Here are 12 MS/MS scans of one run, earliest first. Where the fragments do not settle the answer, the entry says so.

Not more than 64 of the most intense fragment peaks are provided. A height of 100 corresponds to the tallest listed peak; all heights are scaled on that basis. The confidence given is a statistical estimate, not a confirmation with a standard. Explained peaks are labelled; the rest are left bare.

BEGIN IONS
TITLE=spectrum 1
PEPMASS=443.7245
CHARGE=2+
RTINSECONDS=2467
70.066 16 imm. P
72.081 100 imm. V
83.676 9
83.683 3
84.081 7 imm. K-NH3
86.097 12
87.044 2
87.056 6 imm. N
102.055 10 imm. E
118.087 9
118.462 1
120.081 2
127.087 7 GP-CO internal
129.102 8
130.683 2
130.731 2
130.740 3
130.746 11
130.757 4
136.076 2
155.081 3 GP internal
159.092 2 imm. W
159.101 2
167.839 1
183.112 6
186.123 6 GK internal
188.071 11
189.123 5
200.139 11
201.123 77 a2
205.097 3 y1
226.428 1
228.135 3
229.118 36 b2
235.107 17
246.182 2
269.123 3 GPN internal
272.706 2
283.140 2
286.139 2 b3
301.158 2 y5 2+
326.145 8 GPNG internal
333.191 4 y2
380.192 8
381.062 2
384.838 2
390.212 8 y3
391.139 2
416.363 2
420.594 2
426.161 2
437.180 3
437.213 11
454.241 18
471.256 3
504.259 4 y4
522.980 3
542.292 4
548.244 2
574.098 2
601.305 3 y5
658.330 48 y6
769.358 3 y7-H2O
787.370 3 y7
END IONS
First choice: VEGPNGKW (prob. 0.99)
Elemental formula: C40H59N11O12
Share of listed intensity explained: 64%
Source protein: Neuroblast differentiation-associated protein AHNAK (AHNAK, Q09666)

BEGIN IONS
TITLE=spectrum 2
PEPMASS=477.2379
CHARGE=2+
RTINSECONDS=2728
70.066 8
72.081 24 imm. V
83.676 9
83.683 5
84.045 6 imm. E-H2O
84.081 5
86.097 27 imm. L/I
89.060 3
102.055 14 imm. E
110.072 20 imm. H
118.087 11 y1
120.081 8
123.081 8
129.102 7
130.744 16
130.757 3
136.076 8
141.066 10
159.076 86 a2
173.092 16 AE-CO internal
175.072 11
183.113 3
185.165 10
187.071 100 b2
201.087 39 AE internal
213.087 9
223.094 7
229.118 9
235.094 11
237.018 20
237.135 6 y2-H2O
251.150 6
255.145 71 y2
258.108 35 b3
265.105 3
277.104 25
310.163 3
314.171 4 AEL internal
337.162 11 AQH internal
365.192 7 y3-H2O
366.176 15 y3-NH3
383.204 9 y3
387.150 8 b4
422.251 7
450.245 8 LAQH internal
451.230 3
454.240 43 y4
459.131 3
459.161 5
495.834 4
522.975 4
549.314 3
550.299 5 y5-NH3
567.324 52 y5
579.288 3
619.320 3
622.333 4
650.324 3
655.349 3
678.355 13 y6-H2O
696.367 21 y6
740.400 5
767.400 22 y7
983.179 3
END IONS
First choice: DAAELAQHV (prob. 0.99)
Elemental formula: C40H64N12O15
Share of listed intensity explained: 72%
Source protein: Zinc finger protein 580 (ZNF580, Q9UK33)

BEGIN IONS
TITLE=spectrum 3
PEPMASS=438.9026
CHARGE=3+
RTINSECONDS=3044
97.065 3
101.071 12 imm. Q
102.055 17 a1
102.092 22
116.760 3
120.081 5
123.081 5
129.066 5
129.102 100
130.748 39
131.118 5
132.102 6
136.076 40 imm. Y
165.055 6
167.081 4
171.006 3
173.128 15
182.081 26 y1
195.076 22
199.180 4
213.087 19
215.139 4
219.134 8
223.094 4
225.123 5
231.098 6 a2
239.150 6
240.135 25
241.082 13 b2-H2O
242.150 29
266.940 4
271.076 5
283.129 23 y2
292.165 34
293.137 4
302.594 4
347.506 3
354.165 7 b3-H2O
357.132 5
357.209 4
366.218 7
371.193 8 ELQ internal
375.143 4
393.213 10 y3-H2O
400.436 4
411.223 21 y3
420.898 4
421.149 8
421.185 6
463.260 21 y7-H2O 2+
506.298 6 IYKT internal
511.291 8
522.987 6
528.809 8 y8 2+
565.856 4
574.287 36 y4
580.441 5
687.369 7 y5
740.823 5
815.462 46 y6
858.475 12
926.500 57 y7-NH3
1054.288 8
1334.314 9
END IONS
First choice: EELQKIYKTY (prob. 0.99)
Elemental formula: C61H95N13O19
Share of listed intensity explained: 42%
Source protein: Sorting nexin-14 (SNX14, Q9Y5W7)

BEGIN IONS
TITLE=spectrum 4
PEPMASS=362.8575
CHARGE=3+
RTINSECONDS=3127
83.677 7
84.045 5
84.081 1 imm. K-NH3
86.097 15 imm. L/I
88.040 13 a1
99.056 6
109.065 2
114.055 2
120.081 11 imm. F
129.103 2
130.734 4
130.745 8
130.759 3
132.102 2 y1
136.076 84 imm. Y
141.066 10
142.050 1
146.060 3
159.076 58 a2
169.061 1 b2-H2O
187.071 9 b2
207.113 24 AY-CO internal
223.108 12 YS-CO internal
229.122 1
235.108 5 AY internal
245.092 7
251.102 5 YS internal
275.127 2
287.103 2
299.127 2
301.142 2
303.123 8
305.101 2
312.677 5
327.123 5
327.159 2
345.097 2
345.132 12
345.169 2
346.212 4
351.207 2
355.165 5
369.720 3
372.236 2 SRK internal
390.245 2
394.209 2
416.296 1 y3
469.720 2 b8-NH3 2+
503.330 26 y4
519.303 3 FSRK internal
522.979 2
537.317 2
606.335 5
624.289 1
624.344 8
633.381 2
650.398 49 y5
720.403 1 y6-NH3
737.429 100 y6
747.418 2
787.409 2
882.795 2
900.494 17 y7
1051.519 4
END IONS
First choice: DAYSFSRKI (prob. 0.99)
Elemental formula: C49H75N13O15
Share of listed intensity explained: 74%
Source protein: Condensin complex subunit 1 (NCAPD2, Q15021)

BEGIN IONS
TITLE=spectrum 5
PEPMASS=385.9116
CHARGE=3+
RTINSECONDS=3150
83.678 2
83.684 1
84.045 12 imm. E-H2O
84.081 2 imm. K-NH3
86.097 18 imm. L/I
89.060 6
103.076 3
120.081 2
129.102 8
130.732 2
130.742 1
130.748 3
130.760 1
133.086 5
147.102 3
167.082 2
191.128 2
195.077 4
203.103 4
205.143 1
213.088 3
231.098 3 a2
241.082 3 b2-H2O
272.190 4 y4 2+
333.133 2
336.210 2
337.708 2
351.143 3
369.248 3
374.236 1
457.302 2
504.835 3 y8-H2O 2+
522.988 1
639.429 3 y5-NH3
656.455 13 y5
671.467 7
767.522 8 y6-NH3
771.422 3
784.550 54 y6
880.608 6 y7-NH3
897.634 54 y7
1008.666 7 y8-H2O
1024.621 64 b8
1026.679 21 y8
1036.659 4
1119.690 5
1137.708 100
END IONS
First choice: EELKIRRVL (prob. 0.99)
Elemental formula: C51H94N16O14
Share of listed intensity explained: 59%
Source protein: Septin-6 (SEPTIN6, Q14141)

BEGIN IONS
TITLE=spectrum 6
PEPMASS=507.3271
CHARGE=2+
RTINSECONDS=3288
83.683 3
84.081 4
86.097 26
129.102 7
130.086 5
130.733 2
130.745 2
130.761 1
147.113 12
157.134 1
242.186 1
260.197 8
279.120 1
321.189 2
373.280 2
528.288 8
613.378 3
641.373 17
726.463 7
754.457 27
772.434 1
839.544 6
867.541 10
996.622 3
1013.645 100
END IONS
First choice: not identified

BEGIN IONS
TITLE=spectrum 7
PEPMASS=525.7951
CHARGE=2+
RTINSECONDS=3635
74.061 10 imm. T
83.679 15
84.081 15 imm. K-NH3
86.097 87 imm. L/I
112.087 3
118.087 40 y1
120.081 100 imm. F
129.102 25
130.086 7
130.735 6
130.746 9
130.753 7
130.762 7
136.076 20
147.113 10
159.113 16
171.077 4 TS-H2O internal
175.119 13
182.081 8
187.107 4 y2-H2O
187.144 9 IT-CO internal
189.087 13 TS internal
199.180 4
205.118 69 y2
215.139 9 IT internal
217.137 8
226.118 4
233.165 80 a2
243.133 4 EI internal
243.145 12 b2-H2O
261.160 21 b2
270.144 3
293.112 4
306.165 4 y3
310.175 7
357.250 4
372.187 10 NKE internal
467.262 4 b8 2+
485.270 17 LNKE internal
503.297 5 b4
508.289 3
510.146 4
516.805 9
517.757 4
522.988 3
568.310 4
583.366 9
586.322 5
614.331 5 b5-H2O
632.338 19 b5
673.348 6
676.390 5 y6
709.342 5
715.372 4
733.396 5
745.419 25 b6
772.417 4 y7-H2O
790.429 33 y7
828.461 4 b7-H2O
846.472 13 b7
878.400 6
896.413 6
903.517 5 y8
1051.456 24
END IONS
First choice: FLNKEITSV (prob. 0.99)
Elemental formula: C48H79N11O15
Share of listed intensity explained: 69%
Source protein: Translation initiation factor eIF2B subunit delta (EIF2B4, Q9UI10)

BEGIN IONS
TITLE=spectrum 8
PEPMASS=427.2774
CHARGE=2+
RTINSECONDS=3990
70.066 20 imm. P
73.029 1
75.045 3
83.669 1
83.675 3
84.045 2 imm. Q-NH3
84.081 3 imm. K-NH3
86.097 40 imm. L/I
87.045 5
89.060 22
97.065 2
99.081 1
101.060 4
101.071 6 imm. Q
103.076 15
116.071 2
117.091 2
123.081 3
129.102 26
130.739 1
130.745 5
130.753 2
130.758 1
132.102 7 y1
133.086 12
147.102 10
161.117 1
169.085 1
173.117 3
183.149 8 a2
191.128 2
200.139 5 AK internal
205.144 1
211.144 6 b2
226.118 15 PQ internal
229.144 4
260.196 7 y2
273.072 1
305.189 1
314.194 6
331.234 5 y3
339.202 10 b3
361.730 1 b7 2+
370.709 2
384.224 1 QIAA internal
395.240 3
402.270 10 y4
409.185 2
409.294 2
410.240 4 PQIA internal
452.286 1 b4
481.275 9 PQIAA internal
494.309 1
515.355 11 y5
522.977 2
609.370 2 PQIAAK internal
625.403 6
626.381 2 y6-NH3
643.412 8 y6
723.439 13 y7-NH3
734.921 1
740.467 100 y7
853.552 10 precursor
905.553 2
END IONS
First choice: LPQIAAKI (prob. 0.99)
Elemental formula: C40H72N10O10
Share of listed intensity explained: 65%
Source protein: Flotillin-2 (FLOT2, Q14254)

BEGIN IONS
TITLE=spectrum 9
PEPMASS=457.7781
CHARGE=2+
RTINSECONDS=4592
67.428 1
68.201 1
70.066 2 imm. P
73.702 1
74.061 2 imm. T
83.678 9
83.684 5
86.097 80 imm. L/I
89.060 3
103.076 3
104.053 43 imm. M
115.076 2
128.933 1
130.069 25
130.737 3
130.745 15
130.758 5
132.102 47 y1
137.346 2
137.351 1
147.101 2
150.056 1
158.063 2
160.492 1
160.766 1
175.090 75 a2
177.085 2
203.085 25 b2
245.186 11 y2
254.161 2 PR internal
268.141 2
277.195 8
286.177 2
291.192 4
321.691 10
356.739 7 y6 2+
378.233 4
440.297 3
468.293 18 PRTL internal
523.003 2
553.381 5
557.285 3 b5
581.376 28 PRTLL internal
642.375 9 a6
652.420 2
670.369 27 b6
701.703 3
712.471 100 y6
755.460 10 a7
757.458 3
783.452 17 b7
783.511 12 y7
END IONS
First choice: MAPRTLLL (prob. 0.80)

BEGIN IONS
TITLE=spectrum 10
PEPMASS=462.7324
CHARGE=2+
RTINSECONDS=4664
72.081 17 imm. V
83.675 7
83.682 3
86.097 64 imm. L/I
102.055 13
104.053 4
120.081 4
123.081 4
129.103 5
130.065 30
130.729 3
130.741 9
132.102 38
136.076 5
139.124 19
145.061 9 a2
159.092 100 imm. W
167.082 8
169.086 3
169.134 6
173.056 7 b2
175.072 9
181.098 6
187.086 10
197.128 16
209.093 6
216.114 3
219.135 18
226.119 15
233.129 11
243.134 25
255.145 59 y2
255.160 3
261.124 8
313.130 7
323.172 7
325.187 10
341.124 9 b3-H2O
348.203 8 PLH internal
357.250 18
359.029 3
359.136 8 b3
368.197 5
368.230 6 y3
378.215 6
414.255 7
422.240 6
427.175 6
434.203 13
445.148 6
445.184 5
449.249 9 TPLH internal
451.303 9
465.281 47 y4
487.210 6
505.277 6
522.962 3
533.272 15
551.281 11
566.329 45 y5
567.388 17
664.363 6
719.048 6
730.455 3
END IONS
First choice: DGWTPLHV (prob. 0.90)
Elemental formula: C43H61N11O12
Share of listed intensity explained: 45%
Source protein: Ankyrin repeat and SOCS box protein 7 (ASB7, Q9H672)

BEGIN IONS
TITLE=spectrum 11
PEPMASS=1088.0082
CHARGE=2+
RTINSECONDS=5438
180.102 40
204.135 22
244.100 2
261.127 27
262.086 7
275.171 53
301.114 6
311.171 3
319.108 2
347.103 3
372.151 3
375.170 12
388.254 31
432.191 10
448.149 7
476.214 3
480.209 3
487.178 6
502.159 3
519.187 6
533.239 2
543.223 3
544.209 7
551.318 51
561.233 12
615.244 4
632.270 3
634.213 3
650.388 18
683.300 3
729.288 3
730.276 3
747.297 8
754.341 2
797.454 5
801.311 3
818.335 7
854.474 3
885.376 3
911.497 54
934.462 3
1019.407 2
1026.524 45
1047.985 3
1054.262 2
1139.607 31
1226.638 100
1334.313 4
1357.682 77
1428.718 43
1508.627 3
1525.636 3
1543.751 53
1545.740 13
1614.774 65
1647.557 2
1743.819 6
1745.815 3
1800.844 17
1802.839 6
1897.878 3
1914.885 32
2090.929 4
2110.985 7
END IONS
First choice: unidentified

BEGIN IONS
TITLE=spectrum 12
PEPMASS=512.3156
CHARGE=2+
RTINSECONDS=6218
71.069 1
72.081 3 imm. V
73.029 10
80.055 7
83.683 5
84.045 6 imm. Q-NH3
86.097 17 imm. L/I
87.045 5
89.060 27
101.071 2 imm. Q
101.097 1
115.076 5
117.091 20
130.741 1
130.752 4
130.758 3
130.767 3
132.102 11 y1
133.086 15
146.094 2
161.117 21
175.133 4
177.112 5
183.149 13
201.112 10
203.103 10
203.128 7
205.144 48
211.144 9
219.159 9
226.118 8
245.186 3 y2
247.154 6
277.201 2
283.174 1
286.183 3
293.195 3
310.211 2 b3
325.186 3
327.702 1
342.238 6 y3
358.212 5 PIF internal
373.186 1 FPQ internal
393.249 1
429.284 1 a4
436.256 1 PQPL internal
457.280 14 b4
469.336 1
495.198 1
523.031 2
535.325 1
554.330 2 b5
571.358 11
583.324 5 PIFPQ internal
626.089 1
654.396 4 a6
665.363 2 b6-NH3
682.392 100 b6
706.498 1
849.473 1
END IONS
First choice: VPIFPQPLI (prob. 0.95)
Elemental formula: C52H82N10O11
Share of listed intensity explained: 39%
Source protein: Fas-activated serine/threonine kinase (FASTK, Q14296)

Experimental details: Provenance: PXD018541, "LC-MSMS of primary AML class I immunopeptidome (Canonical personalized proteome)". The sample material stems from Homo sapiens. Recorded for this sample: material: leukemic blasts; clinical group: acute myeloid leukemia; extract: MHC class I peptides. Peptides analyzed as is, no protease digest. MS/MS acquired on Q Exactive HF.